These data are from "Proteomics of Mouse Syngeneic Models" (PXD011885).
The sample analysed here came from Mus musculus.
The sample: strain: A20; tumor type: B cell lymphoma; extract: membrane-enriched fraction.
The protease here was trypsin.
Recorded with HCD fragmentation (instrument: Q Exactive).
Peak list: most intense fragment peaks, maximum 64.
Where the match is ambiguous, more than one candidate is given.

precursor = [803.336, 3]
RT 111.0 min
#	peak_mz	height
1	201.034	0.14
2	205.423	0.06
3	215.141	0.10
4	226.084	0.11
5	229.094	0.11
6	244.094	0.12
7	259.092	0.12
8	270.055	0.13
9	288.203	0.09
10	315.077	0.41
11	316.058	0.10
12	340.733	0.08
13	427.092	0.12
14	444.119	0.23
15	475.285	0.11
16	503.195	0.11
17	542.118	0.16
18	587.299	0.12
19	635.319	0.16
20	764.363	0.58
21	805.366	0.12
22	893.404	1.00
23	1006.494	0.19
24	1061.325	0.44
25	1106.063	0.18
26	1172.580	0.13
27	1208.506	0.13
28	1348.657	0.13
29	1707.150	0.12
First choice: C(+39.99)GNEDC(+57.02)ENVLNNLEEC(+57.02)SQIK (tentative)
Precursor neutral mass: 2406.986 Da
Labelled peaks: 201.034 (b2), 226.084 (internal NE-H2O), 229.094 (internal NN), 244.094 (internal NE), 259.092 (internal EE), 315.077 (b3), 427.092 (b4-NH3), 444.119 (b4), 475.285 (y4), 503.195 (internal C(+57.02)ENV), 542.118 (b5-NH3), 635.319 (y5), 764.363 (y6), 893.404 (y7), 1006.494 (y8), 1061.325 (b9)